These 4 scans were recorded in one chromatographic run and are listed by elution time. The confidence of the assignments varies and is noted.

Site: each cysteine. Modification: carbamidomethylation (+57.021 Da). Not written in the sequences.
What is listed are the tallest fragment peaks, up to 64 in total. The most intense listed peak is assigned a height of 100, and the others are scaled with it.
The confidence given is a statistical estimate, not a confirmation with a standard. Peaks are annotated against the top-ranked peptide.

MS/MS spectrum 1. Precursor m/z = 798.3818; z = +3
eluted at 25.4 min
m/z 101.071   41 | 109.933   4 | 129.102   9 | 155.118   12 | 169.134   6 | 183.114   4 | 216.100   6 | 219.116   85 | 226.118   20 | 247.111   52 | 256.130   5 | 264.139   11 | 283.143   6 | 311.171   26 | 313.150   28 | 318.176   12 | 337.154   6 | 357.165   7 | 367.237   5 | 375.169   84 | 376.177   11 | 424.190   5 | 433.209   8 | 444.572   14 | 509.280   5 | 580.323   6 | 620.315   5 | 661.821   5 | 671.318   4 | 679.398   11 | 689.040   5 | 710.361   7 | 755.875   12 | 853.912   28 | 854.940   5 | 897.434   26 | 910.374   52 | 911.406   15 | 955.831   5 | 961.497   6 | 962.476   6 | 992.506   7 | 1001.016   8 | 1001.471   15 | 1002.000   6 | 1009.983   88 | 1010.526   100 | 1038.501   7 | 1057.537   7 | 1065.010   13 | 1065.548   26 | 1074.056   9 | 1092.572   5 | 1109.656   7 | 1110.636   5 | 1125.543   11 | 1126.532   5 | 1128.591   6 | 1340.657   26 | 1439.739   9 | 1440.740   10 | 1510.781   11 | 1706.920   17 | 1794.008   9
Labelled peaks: 318.176 -> y3, 910.374 -> y8, 853.912 -> y16 2+, 897.434 -> y17 2+, 1009.983 -> y19 2+, 247.111 -> b2, 375.169 -> b3, 129.102 -> y1-H2O, 1001.471 -> y19-NH3 2+, 1065.010 -> y20-H2O 2+, 183.114 -> b2-CH4SO, 311.171 -> b3-CH4SO, 219.116 -> a2, 216.100 -> internal QS, 226.118 -> internal QP, 313.150 -> internal PQS, 101.071 -> imm Q
Plausible peptides: {"M(ox)VQPQSPVAVSQSKPGCYDNGK": "90%"}
Error: +3.5 ppm

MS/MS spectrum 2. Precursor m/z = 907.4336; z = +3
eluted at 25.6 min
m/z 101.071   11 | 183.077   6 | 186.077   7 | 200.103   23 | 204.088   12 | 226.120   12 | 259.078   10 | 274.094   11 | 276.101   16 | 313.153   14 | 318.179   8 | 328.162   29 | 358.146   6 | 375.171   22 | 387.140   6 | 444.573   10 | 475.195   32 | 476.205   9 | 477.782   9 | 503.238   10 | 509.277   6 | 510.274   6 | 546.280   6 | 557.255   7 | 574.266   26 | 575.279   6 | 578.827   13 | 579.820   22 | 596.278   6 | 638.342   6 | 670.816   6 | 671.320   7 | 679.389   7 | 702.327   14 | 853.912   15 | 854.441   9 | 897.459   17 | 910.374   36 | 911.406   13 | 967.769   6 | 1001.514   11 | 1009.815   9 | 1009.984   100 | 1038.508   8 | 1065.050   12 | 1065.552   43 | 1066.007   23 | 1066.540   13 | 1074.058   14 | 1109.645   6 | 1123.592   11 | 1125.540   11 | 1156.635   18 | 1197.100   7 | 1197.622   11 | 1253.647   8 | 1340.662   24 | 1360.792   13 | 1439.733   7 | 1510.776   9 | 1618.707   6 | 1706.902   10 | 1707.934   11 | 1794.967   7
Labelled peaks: 318.179 -> y3, 910.374 -> y8, 853.912 -> y16 2+, 1009.984 -> y19 2+, 200.103 -> b2, 328.162 -> b3, 475.195 -> b4, 574.266 -> b5, 702.327 -> b6, 183.077 -> b2-NH3, 313.153 -> internal PQS, 375.171 -> internal QM(ox)V, 101.071 -> imm Q
Plausible peptides: {"AQQM(ox)VQPQSPVAVSQSKPGCYDNGK": "90%"}
Error: +3.5 ppm

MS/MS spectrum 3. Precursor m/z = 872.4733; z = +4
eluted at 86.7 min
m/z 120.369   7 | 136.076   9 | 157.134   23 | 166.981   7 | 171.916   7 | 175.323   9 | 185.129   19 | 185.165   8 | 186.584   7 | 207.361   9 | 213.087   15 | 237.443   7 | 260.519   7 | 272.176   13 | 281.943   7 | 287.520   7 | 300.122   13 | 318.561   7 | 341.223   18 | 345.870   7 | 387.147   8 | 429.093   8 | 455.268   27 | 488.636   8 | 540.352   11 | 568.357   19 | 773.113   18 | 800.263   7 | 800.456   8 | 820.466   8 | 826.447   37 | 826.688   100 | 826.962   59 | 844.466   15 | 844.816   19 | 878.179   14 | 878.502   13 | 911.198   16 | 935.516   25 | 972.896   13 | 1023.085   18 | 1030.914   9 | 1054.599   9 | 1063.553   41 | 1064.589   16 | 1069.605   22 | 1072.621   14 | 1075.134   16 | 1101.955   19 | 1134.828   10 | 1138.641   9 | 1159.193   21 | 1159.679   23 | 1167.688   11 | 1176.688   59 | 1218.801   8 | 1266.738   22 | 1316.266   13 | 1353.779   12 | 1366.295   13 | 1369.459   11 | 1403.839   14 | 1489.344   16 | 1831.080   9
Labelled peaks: 820.466 -> y7, 185.129 -> b2, 157.134 -> a2, 136.076 -> imm Y
Plausible peptides: {"LAPDSSSVVVSGLMVATKYEVSVYALKDTLTSR": "60%"}

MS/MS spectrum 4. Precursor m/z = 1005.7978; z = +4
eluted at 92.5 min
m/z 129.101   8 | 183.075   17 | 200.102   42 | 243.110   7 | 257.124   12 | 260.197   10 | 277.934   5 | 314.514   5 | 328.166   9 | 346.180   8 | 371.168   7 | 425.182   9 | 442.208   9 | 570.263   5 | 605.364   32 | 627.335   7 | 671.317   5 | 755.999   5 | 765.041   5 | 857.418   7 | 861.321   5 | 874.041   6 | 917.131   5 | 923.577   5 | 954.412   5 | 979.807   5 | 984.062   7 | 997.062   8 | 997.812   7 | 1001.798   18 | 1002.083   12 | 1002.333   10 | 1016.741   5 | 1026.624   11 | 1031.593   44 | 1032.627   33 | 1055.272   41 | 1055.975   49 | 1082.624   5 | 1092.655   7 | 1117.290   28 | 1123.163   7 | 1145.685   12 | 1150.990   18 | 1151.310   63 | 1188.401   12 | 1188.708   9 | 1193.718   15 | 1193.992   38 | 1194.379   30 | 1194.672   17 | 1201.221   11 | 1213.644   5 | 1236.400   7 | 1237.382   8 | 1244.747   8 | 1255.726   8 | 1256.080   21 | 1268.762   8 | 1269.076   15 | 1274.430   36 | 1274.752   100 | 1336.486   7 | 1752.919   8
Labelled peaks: 260.197 -> y2, 605.364 -> y5, 1031.593 -> y28 3+, 1055.272 -> y29 3+, 1117.290 -> y30 3+, 1150.990 -> y31 3+, 200.102 -> b2, 257.124 -> b3, 442.208 -> b5, 570.263 -> b6, 671.317 -> b7, 129.101 -> y1-H2O, 183.075 -> b2-NH3, 425.182 -> b5-NH3, 243.110 -> internal QGG, 371.168 -> internal QGGQ
Plausible peptides: {"AQGGQQTWAPERPLVGVNGLDVTSLRPFDLVIPFTIK": "90%"}
Error: -0.3 ppm

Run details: This one is from Homo sapiens. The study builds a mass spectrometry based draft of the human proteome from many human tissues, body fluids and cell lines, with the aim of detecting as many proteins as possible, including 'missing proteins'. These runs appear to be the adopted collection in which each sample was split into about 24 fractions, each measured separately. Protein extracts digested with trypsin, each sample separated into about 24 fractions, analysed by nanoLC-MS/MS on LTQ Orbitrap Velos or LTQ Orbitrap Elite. Fragmentation method: HCD.